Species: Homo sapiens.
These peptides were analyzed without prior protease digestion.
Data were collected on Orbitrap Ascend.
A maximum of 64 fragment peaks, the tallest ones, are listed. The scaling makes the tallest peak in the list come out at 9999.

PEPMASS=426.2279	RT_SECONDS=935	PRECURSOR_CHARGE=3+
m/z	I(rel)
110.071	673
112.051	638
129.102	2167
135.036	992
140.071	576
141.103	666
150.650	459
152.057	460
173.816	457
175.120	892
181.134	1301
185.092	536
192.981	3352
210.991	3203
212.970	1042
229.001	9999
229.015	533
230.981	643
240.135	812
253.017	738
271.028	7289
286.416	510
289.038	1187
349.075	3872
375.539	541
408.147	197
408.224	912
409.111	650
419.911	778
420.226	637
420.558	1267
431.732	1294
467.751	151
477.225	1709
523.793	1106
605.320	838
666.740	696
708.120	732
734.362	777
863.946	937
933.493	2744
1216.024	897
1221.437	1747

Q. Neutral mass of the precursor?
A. 1275.662 Da = 3 × (m/z − 1.00728).

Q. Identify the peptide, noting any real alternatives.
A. ETLAKEKGMNR
ID confidence: 0.99

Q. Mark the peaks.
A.
175.120 y1
420.226 precursor-H2O^3
431.732 y7^2
477.225 y4
523.793 y9^2
605.320 y5
734.362 y6
933.493 y8

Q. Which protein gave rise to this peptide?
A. Serine/threonine-protein kinase mTOR (MTOR, P42345), residues 247 to 257.

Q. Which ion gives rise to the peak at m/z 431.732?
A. You are looking at y7^2 at m/z 431.732, which corresponds to the last 7 residues (KEKGMNR), charge 2+.

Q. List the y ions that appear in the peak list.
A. y1, y4, y5, y6, y7, y8 and y9.

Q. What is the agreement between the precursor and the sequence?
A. Referenced to the computed m/z of 426.2274, the error is +1.1 ppm.